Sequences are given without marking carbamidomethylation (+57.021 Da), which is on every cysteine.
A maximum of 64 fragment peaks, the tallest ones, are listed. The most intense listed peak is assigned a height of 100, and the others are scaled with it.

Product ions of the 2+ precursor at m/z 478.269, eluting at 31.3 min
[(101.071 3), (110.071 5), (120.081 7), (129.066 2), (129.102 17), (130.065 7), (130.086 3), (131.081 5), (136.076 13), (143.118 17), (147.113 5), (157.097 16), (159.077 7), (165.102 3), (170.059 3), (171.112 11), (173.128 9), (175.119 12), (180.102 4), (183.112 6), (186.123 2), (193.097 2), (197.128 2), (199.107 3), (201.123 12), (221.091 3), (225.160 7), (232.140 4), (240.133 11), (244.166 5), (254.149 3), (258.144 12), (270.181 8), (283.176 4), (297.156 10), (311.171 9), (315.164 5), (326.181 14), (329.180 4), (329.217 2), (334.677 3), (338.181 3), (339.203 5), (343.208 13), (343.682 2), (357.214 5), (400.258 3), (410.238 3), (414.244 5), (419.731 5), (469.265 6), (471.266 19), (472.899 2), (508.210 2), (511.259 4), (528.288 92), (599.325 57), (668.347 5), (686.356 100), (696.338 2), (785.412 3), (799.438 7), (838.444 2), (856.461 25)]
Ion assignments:
175.119 y1
343.208 y3
414.244 y4
471.266 y5
528.288 y6
599.325 y7
686.356 y8
343.682 y8²⁺
799.438 y9
856.461 y10
157.097 b2
270.181 b3
357.214 b4
326.181 y3-NH3
511.259 y6-NH3
668.347 y8-H2O
334.677 y8-H2O²⁺
838.444 y10-H2O
419.731 y10-H2O²⁺
339.203 b4-H2O
410.238 b5-H2O
129.102 a2
329.217 a4
469.265 precursor-H2O²⁺
101.071 internal AG-CO
129.066 internal AG
131.081 internal SA-CO
143.118 internal GL-CO
159.077 internal SA
171.112 internal GL
173.128 internal LS-CO
183.112 internal LS-H2O
201.123 internal LS
240.133 internal APA
258.144 internal GLS
297.156 internal GAPA
329.180 internal GLSA
ID: VGLSAGGAPAR
Confidence in the match: almost certain, 99%
Modified residues: none | Molecular formula: C40H70N14O13 | Theoretical neutral mass: 954.5247 Da | Share of listed intensity explained: 83% | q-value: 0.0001 | From protein: Aminomethyltransferase, mitochondrial (AXG93_1474s1190, A0A176WBQ4) | Residues: 753-763 | Organism: Marchantia polymorpha | Precursor neutral mass: 954.523 Da | Residues the ladder does not order: P9-A10

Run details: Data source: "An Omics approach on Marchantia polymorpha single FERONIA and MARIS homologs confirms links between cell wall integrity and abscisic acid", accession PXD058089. Organism: Marchantia polymorpha. Experimental condition: run type: fraction series; material: thallus with rhizoids; pooled conditions: Tak-1, Tak-2, Mpfer-1, Mpmri-1; extract: strong cation exchange fractionation; fraction: SCX fraction 7. The proteins were cleaved with trypsin. The instrument in this experiment was Q Exactive Plus; ions were fragmented by HCD.